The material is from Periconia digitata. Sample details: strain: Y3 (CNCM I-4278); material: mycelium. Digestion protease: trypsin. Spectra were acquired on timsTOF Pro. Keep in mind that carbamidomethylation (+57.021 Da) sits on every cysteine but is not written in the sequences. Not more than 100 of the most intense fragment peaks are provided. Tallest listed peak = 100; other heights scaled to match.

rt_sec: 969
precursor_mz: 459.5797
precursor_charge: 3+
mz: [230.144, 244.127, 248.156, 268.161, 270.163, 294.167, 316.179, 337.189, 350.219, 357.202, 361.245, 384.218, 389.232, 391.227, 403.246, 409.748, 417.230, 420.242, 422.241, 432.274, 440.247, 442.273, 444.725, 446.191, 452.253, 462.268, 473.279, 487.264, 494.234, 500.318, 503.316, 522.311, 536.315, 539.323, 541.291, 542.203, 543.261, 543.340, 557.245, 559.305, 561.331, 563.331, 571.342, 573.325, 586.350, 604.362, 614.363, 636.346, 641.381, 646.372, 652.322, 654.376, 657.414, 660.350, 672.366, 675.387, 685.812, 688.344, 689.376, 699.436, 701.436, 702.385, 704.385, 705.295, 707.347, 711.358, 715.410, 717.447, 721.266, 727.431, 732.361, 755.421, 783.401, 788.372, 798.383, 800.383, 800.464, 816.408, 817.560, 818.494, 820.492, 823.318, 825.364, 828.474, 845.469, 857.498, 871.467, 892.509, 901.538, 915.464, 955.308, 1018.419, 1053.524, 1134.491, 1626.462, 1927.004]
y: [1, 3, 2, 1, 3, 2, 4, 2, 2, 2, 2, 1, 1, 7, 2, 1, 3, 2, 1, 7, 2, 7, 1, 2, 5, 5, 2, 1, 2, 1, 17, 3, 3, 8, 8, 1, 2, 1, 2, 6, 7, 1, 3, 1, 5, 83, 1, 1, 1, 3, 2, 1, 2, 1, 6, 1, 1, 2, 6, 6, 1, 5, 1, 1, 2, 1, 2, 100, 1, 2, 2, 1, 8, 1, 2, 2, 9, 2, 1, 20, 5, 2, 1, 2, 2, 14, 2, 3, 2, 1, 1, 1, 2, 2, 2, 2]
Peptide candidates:
  KELTSEQVAPFK (0.90)
Chemical formula: C62H101N15O20
Theoretical neutral mass: 1375.7347 Da
Backbone bonds with an ion: 5 of 11
Organism: Periconia digitata
Measured neutral mass: 1375.717 Da
Stretches of unproven order: K1-S5, P10-K12
Fragment assignments: b5-H2O = 541.291, y5 = 561.331, y3 = 391.227, y6-NH3 = 672.366, b5 = 559.305, y4 = 462.268, b6 = 688.344, b7 = 816.408, b7-H2O = 798.383, a6 = 660.350, b8 = 915.464, a2 = 230.144, y8-NH3(2+) = 444.725